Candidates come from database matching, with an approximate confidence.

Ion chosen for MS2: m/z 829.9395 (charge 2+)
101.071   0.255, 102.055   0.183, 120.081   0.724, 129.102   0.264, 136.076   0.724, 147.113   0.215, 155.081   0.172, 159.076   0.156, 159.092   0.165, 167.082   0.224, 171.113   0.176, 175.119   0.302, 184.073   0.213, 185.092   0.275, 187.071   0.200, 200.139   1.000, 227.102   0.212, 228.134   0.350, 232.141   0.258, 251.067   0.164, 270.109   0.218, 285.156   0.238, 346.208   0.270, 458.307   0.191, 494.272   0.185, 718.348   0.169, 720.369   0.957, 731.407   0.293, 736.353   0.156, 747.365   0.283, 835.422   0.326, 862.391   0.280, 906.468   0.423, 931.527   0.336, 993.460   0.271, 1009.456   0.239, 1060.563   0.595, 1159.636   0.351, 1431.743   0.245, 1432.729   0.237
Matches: {"(+57.02)-GLGSQVESLSADILGR": "60%"}
Observed mass: 1657.864 Da
What each peak is: y1 at 175.119; y2 at 232.141; y4 at 458.307; y7 at 731.407; y9 at 931.527; y10 at 1060.563; y11 at 1159.636; y14 at 1431.743; b2 at 228.134; b3 at 285.156; a2 at 200.139; Imm-Q at 101.071; Imm-E at 102.055

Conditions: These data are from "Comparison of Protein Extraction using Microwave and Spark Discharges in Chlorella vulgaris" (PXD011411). Source species: Chlorella vulgaris. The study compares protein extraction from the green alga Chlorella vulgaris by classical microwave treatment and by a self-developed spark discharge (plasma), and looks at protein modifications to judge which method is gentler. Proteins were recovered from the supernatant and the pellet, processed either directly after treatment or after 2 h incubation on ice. Sample conditions: material: whole cells; treatment: spark discharge; extract: pellet; time: directly processed. The peptides result from digestion with trypsin. The measurements used Q Exactive as the mass spectrometer and HCD for fragmentation.